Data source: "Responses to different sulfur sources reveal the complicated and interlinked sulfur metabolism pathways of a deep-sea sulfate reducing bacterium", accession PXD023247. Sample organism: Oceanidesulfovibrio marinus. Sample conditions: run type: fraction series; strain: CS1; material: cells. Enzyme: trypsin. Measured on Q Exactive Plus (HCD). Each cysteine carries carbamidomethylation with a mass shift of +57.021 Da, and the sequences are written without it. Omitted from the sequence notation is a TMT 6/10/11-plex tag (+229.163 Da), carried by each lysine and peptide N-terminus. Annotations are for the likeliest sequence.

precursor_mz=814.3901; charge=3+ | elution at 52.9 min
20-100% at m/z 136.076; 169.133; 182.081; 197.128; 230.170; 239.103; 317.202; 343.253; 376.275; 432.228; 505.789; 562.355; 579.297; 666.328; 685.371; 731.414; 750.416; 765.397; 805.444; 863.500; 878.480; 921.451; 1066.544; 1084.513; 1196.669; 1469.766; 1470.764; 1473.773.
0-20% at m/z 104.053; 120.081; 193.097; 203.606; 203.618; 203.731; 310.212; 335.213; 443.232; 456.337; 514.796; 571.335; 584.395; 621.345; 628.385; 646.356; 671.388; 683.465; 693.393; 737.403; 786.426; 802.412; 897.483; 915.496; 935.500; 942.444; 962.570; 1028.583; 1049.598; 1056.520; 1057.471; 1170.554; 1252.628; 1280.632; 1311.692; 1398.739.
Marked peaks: 182.081: y1+; 239.103: y2+; 343.253: b1+; 621.345: b3+; 921.451: b6+; 1084.513: b7+; 1280.632: b9+; 1056.520: a7+; 104.053: imm. M; 136.076: imm. Y; 230.170: intact tag
Rank 1: IYDQDGYPVLVSYGQSGMGY
Confidence: 90%
Precursor error: +1.0 ppm | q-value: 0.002 | Precursor neutral mass: 2440.148 Da | Specificity: one end was not made by the enzyme | Stretches of unproven order: Y2-D3, Q4-G6, P8-V9, L10-M18